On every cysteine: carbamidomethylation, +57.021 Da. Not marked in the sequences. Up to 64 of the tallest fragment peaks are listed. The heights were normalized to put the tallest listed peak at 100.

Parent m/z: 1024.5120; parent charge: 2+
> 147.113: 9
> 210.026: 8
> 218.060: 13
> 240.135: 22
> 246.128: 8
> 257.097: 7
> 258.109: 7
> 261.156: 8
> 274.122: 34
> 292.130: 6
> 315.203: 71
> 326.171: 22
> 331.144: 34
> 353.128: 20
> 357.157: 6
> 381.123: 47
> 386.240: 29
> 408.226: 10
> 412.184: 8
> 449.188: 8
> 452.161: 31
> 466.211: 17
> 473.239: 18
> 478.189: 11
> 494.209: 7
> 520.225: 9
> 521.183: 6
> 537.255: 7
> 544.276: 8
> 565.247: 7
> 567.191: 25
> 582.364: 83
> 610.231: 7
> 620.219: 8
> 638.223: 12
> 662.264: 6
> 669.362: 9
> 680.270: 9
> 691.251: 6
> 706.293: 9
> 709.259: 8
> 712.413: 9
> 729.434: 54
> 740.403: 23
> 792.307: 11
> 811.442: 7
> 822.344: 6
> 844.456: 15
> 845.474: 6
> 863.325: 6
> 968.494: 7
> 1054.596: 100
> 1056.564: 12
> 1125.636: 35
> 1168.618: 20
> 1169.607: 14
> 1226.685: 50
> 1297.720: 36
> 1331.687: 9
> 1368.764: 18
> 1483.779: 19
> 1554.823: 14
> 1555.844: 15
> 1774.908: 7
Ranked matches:
#1 ICGYADAATAPIDFPVAPAK (0.99)
Formula: C93H142N22O28S
Precursor error: +0.5 ppm
Bonds covered: 15 of 19
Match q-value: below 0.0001
Protein match: Acetyl-CoA acetyltransferase FG05087, mitochondrial (FG05087, I1RMA2)
Protein positions: 312-331
Measured neutral mass: 2047.009 Da
Order not fixed by the main ion series: I1-C2, P11-I12, P15-V16, P18-A19
Marked peaks:
ion	m/z
y1	147.113
int. CG	218.060
int. APA	240.135
a2	246.128
int. ADA	258.109
b2	274.122
int. GYA	292.130
y3	315.203
int. PID	326.171
b3	331.144
int. CGY	381.123
y4	386.240
int. CGYA	452.161
a4	466.211
int. PIDF	473.239
b4	494.209
b5	565.247
y6	582.364
b6-H2O	662.264
int. PIDFPV	669.362
b6	680.270
y7-NH3	712.413
y7	729.434
b8	822.344
y8	844.456
y10	1054.596
y11	1125.636
y12	1226.685
y13	1297.720
y14	1368.764
y15	1483.779
y16	1554.823
y18	1774.908

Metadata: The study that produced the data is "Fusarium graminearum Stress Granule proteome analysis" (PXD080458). The analysed material came from Fusarium graminearum. Experimental condition: extract: stress granule-enriched fraction. Protease used: trypsin. Which instrument? Q Exactive.